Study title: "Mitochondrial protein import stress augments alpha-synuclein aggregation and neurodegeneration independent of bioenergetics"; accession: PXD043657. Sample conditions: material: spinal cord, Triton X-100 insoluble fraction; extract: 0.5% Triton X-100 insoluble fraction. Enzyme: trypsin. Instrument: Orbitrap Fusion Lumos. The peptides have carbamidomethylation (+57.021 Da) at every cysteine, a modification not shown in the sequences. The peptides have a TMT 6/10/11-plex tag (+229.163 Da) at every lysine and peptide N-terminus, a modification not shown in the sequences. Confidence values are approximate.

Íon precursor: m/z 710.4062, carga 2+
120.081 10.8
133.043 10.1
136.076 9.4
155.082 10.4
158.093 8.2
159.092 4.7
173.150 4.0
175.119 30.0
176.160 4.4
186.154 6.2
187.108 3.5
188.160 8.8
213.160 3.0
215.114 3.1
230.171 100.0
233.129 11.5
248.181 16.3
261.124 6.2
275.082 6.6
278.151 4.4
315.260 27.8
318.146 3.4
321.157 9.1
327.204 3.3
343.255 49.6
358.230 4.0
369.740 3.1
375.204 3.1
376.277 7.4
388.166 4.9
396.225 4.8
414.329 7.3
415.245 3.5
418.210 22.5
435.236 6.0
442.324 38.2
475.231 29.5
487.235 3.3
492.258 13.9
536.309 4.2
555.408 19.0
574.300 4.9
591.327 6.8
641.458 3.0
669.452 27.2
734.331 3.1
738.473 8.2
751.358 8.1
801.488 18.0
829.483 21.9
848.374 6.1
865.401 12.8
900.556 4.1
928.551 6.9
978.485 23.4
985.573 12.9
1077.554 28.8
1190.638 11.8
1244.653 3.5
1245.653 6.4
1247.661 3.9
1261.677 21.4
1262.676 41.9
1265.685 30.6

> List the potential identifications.
* LVLNCVGPYR 0.99

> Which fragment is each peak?
imm. C(cam) = 133.043; imm. Y = 136.076; internal-GP = 155.082; y_1-NH3 = 158.093; y_1 = 175.119; internal-VL = 213.160; intact tag = 230.171; internal-PY-CO = 233.129; internal-PY = 261.124; internal-NC = 275.082; a_1 = 315.260; internal-GPY = 318.146; y_2-NH3 = 321.157; internal-VLN = 327.204; b_1 = 343.255; internal-LNC = 388.166; a_2 = 414.329; y_3-NH3 = 418.210; y_3 = 435.236; b_2 = 442.324; y_4-NH3 = 475.231; internal-VLNC = 487.235; y_4 = 492.258; b_3 = 555.408; y_5-NH3 = 574.300; y_5 = 591.327; a_4 = 641.458; b_4 = 669.452; y_6-NH3 = 734.331; y_6 = 751.358; a_5 = 801.488; b_5 = 829.483; y_7-NH3 = 848.374; y_7 = 865.401; a_6 = 900.556; b_6 = 928.551; y_8 = 978.485; b_7 = 985.573; y_9 = 1077.554

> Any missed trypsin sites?
Zero.